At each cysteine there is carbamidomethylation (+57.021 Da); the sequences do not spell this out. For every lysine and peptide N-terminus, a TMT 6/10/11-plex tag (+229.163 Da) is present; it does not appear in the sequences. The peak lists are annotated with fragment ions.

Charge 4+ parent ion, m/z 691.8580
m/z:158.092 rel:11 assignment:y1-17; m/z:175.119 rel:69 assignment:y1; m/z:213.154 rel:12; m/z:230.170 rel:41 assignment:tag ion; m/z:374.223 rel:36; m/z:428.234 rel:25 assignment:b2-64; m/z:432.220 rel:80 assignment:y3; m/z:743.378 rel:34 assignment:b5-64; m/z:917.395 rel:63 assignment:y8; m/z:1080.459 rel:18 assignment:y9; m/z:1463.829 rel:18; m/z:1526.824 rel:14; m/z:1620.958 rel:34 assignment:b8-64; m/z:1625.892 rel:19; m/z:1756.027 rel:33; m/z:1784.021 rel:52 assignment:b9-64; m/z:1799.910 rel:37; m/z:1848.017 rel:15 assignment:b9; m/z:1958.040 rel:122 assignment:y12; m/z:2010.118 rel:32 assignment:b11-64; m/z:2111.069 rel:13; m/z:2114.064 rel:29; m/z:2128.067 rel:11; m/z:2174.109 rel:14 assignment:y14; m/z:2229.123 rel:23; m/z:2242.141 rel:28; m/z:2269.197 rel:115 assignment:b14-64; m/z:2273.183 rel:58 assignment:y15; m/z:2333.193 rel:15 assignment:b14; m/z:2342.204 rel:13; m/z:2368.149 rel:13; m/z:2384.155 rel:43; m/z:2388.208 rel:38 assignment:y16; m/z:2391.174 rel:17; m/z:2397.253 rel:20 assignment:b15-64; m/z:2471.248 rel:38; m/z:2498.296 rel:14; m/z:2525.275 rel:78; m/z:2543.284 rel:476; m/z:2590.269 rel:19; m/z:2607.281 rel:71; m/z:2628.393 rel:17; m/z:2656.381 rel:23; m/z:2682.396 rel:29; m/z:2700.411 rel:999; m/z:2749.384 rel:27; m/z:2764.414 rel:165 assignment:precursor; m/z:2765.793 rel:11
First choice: M[+15.9949]DVTDKYKYPEGSDQER - near certain, 99%
PTMs: oxidation on M1; Monoisotopic mass: 2763.3994 Da; Precursor mass error: +1.3 ppm; Explained intensity: 32%; Bonds covered: 8 of 16; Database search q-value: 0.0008; From protein: Protein-glutamine gamma-glutamyltransferase E (TGM3, Q08188); Protein positions: 434-450; Neutral mass: 2763.403 Da; Order not fixed by the main ion series: T4-D5, K6-K8, P10-D14, Q15-E16

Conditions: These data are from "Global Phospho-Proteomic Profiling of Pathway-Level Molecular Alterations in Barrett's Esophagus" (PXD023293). Organism: Homo sapiens. Sample details: material: esophageal biopsy; multiplexed: Barrett's esophagus, paired adjacent normal and non-Barrett's control biopsies. Proteins were subjected to digestion with trypsin. The experiment used Q Exactive HF-X as its mass spectrometer. Processing: isotope clusters collapsed and converted to charge 1; other peaks left as measured.